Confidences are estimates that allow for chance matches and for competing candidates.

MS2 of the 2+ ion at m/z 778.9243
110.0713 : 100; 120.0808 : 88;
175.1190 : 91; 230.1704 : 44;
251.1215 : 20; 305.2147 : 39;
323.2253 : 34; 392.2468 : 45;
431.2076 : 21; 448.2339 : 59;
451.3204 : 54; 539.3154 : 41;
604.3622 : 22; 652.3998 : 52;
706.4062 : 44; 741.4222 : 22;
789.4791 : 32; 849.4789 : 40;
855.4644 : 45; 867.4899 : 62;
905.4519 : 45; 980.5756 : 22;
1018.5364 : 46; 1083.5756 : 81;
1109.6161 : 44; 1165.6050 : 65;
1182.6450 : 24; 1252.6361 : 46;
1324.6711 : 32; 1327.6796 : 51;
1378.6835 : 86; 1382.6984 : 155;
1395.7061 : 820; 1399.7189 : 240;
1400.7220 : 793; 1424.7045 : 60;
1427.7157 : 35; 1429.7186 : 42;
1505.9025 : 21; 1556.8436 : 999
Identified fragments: y1 +R (175.1190), y3 +C[Carbamidomethyl]L (448.2339), y7 (905.4519), y8 +L (1018.5364), y9 +F (1165.6050), b1 +[TMTpro]-S (392.2468), b2 +F (539.3154), b3 +L (652.3998), b5 +QS (867.4899), b6 +L (980.5756), b7 +E (1109.6161), y3-NH3 (431.2076), b5-H2O (849.4789), prec (1556.8436), F immonium (120.0808), cleaved tag (305.2147)
Proposed sequence: [TMTpro]-SFLQSLEC[Carbamidomethyl]LR (0.99)
Modified residues: a TMTpro tag on the N-terminus and carbamidomethylation on C8 | Molecular formula: C62[13C]7H114N16[15N]2O20S | Calculated mass: 1555.8353 Da | Intensity explained: 38% | Bond coverage: 7 of 9 | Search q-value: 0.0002 | Protein's organism: Rattus norvegicus | Order taken from the database: Q4-S5, C8-L9

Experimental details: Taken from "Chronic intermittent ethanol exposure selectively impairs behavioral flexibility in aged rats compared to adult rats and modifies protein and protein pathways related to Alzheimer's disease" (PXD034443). The sample derives from Rattus norvegicus. Digestion: trypsin. The mass spectrometer was Q Exactive HF.